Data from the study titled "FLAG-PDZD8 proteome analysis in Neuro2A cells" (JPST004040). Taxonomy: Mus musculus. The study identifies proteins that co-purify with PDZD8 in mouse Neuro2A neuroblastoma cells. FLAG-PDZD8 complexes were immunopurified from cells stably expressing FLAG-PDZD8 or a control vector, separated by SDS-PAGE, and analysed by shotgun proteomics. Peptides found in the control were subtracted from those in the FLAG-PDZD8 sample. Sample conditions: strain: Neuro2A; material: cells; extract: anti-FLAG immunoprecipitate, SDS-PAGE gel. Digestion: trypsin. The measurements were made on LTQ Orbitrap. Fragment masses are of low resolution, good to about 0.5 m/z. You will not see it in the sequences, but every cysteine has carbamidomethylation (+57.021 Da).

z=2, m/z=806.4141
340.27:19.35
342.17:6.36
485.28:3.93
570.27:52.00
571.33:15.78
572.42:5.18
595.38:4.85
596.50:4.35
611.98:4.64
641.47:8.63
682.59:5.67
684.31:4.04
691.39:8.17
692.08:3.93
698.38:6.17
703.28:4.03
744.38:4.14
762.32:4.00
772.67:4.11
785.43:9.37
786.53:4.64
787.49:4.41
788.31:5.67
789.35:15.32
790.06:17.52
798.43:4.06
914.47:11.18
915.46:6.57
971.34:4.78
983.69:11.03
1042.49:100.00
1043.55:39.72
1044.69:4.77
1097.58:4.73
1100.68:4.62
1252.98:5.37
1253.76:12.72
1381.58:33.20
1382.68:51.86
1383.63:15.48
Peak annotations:
342.17,y3-H2O
570.27,y5
571.33,y5 M+1
641.47,y6
691.39,b13++
698.38,y7
785.43,b7
786.53,b7 M+1
914.47,b8
915.46,b8 M+1
971.34,b9
983.69,y9
1042.49,b10
1043.55,b10 M+1
1381.58,b13
Best candidate: VSTDLLREGAPIEPD (secure, 99%)
Formula: C69H114N18O26
Calculated mass: 1610.8152 Da
Mass error: -0.9 ppm
Explained intensity: 59%
Protein match: Serine/threonine-protein phosphatase PGAM5, mitochondrial (Pgam5, Q8BX10)
Protein positions: 169-183
Measured neutral mass: 1610.814 Da
Termini: one end was not made by the enzyme
Order taken from the database: V1-L6, P11-E13, P14-D15